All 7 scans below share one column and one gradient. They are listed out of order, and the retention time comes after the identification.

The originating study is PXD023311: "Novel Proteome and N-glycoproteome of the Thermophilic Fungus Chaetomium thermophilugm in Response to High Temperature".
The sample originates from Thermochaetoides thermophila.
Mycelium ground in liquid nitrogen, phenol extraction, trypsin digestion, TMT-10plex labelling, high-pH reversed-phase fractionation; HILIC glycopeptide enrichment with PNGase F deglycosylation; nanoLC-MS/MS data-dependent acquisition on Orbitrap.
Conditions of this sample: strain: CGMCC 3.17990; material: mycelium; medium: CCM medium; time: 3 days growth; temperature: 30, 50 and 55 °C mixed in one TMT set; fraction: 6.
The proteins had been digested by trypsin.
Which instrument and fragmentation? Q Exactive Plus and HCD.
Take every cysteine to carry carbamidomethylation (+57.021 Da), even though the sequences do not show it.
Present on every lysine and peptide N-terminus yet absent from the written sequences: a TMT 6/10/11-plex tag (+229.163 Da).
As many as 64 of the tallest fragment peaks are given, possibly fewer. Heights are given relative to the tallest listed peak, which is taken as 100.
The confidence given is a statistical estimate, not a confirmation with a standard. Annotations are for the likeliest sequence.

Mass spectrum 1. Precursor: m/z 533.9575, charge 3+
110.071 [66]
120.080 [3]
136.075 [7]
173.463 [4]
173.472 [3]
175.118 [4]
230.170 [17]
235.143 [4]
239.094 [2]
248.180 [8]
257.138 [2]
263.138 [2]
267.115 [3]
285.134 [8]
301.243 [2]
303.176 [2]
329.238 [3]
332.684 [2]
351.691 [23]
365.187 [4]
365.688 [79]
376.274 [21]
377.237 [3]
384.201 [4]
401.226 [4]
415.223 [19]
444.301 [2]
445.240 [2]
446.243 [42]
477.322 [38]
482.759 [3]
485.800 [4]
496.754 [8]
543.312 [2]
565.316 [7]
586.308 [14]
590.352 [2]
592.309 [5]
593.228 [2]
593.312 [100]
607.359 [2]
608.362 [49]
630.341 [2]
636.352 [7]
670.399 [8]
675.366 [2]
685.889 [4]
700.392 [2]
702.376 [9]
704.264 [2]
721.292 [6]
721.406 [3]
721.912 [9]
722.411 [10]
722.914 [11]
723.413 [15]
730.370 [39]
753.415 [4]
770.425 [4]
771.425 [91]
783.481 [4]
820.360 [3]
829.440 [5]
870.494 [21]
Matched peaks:
376.27  y1
477.32  y2
608.36  y3
771.43  y4
870.49  y5
446.24  b2
593.31  b3
730.37  b4
365.69  b4²⁺
829.44  b5
415.22  b5²⁺
496.75  b6²⁺
590.35  y3-H2O
753.42  y4-H2O
565.32  a3
702.38  a4
235.14  internal VY-CO
257.14  internal FH-CO
263.14  internal VY
285.13  internal FH
384.20  internal FHV
110.07  imm H
120.08  imm F
136.08  imm Y
230.17  cleaved tag
Rank 1: TDFHVYMTK
Posterior probability: 99%
Competing matches: n/a
Recorded at 20.5 min

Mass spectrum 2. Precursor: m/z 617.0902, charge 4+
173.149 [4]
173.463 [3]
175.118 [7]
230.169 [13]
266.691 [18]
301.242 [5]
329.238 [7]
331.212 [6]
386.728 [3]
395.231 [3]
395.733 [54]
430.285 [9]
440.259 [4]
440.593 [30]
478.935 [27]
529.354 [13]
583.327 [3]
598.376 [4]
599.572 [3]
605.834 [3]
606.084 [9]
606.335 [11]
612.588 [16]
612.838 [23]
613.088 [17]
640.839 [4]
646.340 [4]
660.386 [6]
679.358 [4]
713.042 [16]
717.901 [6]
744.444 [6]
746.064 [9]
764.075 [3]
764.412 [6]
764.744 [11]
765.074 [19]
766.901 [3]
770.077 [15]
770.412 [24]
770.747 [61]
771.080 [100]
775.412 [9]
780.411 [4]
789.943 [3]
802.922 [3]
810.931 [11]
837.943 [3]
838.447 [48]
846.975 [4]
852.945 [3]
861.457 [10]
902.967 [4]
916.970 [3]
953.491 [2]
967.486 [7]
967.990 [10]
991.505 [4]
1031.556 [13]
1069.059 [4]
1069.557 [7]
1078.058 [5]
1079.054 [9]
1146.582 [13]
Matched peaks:
175.12  y1
266.69  y2²⁺
331.21  y3²⁺
395.73  y4²⁺
660.39  y7²⁺
440.59  y7³⁺
717.90  y8²⁺
478.94  y8³⁺
775.41  y9²⁺
810.93  y10²⁺
861.46  y11²⁺
646.34  y13³⁺
679.36  y14³⁺
1069.06  y15²⁺
713.04  y15³⁺
329.24  b1
430.29  b2
529.35  b3
744.44  b5
1031.56  b8
1146.58  b9
838.45  b12²⁺
902.97  b13²⁺
967.49  b14²⁺
764.41  b15³⁺
386.73  y4-H2O²⁺
766.90  y9-NH3²⁺
852.95  y11-NH3²⁺
916.97  y12-NH3²⁺
598.38  b4-H2O
301.24  a1
612.59  precursor-H2O⁴⁺
612.84  precursor-NH3⁴⁺
230.17  cleaved tag
613.09  precursor-NH3⁴⁺ 13C
764.74  b15³⁺ 13C
765.07  b15³⁺ 13C2
967.99  b14²⁺ 13C
1069.56  y15²⁺ 13C
Rank 1: VTVSQTADDKGDEEKR
Posterior probability: 99%
Competing matches: n/a
Recorded at 11.2 min

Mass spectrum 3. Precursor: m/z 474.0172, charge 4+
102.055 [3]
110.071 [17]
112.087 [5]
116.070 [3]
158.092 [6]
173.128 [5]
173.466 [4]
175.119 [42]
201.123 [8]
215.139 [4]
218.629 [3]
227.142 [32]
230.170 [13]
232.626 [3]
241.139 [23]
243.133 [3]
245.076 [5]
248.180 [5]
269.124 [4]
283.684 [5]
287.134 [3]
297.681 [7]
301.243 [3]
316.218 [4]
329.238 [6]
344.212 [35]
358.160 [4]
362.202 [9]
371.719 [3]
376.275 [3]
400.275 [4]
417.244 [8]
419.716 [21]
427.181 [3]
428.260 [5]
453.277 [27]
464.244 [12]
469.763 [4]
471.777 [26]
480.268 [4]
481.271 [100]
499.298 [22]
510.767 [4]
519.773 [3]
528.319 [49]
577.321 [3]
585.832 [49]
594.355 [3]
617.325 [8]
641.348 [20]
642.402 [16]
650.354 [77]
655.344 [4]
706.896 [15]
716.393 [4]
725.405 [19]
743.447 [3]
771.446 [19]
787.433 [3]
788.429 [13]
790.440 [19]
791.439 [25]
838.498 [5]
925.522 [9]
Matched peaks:
175.12  y1
499.30  y4
371.72  y6²⁺
428.26  y7²⁺
471.78  y8²⁺
528.32  y9²⁺
585.83  y10²⁺
650.35  y11²⁺
706.90  y12²⁺
344.21  b1
481.27  b2
241.14  b2²⁺
594.36  b3
297.68  b3²⁺
362.20  b4²⁺
419.72  b5²⁺
519.77  b7²⁺
158.09  y1-NH3
725.41  y6-NH3
925.52  y8-NH3
641.35  y11-H2O²⁺
464.24  b2-NH3
232.63  b2-NH3²⁺
510.77  b7-H2O²⁺
787.43  b12-NH3²⁺
316.22  a1
453.28  a2
469.76  precursor-NH3⁴⁺
173.13  internal LS-CO
201.12  internal LS
215.14  internal LE-CO
243.13  internal LE
245.08  internal ED
358.16  internal LED
102.06  imm E
110.07  imm H
112.09  imm R-NH3
230.17  cleaved tag
Rank 1: NHLEDLSISRPVQR
Posterior probability: 99%
Competing matches: n/a
Recorded at 13.9 min

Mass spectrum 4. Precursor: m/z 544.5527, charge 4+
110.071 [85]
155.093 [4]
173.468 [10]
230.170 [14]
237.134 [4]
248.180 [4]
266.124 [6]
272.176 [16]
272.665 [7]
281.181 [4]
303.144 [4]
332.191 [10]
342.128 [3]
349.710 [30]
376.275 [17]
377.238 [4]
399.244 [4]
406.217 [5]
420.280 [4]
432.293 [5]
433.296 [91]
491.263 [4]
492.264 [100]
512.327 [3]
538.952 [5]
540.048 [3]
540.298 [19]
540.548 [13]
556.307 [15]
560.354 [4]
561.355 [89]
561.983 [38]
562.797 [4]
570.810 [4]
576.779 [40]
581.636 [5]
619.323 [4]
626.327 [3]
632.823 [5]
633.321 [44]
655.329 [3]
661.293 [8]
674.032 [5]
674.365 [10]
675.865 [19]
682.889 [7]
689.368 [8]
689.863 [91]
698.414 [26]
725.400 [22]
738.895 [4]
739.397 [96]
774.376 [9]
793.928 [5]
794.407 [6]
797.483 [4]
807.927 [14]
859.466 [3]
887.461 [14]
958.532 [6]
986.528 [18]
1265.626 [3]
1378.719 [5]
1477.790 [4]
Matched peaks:
376.28  y1
433.30  y2
561.36  y3
281.18  y3²⁺
698.41  y4
349.71  y4²⁺
797.48  y5
399.24  y5²⁺
512.33  y7²⁺
682.89  y10²⁺
561.98  y12³⁺
377.24  b1
492.26  b2
655.33  b3
406.22  b4²⁺
576.78  b7²⁺
1265.63  b8
633.32  b8²⁺
1378.72  b9
689.86  b9²⁺
1477.79  b10
739.40  b10²⁺
807.93  b11²⁺
538.95  b11³⁺
581.64  b12³⁺
272.67  y3-NH3²⁺
794.41  b4-NH3
540.05  precursor-H2O⁴⁺
540.30  precursor-NH3⁴⁺
237.13  internal VH
266.12  internal HQ
342.13  internal PED
110.07  imm H
230.17  cleaved tag
540.55  precursor-NH3⁴⁺ 13C
Rank 1: FDYRPEDLIVHQGK
Posterior probability: 99%
Competing matches: n/a
Recorded at 22.9 min

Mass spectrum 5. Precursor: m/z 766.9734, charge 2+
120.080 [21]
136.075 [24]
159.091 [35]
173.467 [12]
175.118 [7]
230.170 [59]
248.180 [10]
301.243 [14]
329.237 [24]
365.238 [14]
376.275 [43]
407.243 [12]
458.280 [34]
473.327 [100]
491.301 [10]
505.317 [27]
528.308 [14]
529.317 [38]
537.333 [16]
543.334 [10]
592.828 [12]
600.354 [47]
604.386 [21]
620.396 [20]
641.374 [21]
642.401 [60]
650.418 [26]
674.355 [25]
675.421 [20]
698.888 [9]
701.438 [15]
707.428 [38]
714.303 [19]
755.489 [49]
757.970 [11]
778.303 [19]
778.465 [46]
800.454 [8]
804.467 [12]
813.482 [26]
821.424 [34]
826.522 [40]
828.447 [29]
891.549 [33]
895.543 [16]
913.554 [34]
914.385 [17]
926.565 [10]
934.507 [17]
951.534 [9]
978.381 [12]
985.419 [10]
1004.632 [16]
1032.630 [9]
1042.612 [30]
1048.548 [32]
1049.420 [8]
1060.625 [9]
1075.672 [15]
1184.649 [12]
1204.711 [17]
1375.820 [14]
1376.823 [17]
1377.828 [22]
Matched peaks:
376.28  y1
473.33  y2
620.40  y3
707.43  y4
778.47  y5
891.55  y6
1004.63  y7
1075.67  y8
1204.71  y9
329.24  b1
458.28  b2
529.32  b3
642.40  b4
755.49  b5
826.52  b6
913.55  b7
1060.63  b8
895.54  b7-H2O
1042.61  b8-H2O
301.24  a1
1032.63  a8
757.97  precursor-H2O²⁺
120.08  imm F
230.17  cleaved tag
Rank 1: VEALLASFPK
Posterior probability: 99%
Competing matches: n/a
Recorded at 33.2 min

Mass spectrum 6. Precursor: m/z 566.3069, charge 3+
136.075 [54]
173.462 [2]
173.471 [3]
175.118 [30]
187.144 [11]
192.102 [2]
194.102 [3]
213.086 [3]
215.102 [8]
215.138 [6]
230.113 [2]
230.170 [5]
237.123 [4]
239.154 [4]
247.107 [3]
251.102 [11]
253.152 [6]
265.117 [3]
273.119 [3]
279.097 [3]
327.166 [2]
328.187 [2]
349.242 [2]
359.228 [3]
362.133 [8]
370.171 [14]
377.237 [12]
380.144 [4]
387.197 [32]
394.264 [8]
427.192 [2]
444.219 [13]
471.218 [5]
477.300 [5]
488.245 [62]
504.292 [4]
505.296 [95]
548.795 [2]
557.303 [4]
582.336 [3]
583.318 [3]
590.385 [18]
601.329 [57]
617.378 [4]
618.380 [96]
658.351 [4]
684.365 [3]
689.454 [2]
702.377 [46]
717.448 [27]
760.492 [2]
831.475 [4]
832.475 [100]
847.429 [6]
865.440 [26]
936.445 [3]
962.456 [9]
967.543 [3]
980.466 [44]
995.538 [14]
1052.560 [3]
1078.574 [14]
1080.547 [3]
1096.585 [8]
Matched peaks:
175.12  y1
387.20  y3
194.10  y3²⁺
488.25  y4
601.33  y5
702.38  y6
865.44  y7
980.47  y8
377.24  b1
505.30  b2
618.38  b3
717.45  b4
832.48  b5
995.54  b6
1096.59  b7
273.12  y2-NH3
370.17  y3-NH3
471.22  y4-NH3
583.32  y5-H2O
684.37  y6-H2O
847.43  y7-H2O
962.46  y8-H2O
1078.57  b7-H2O
349.24  a1
477.30  a2
590.39  a3
689.45  a4
967.54  a6
187.14  internal TI-CO
213.09  internal PD
215.10  internal VD
215.14  internal TI
237.12  internal YT-CO
247.11  internal YT-H2O
251.10  internal DY-CO
265.12  internal YT
279.10  internal DY
328.19  internal IVD
362.13  internal DYT-H2O
380.14  internal DYT
136.08  imm Y
230.17  cleaved tag
Rank 1: FQIVDYTITPDR
Posterior probability: 99%
Competing matches: n/a
Recorded at 28.9 min

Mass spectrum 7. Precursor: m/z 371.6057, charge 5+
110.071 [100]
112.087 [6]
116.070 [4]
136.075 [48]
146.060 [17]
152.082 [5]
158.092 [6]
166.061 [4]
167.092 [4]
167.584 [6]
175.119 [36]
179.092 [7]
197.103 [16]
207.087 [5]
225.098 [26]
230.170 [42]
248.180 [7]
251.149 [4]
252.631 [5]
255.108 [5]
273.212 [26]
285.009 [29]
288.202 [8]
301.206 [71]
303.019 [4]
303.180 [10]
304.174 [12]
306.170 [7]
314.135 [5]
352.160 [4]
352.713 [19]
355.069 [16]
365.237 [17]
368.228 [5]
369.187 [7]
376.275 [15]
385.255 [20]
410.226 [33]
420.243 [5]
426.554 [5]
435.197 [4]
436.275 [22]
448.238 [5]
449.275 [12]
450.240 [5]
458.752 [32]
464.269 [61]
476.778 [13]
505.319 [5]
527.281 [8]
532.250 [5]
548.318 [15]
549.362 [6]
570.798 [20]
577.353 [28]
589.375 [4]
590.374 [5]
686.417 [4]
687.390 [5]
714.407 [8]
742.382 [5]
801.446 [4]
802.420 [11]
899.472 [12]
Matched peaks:
175.12  y1
288.20  y2
385.26  y3
548.32  y4
352.71  y5²⁺
410.23  y6²⁺
458.75  y7²⁺
306.17  y7³⁺
527.28  y8²⁺
570.80  y9²⁺
426.55  y10³⁺
301.21  b1
464.27  b2
577.35  b3
714.41  b4
801.45  b5
158.09  y1-NH3
368.23  y3-NH3
687.39  y5-NH3
802.42  y6-NH3
899.47  y7-NH3
450.24  y7-NH3²⁺
273.21  a1
436.28  a2
549.36  a3
686.42  a4
197.10  internal HS-CO
207.09  internal HS-H2O
225.10  internal HS
251.15  internal LH
369.19  internal PDR
435.20  internal DRY
532.25  internal PDRY
742.38  internal PDRYPL
110.07  imm H
112.09  imm R-NH3
136.08  imm Y
230.17  cleaved tag
Rank 1: AYLHSHPDRYPLR
Posterior probability: 99%
Competing matches: n/a
Recorded at 10.9 min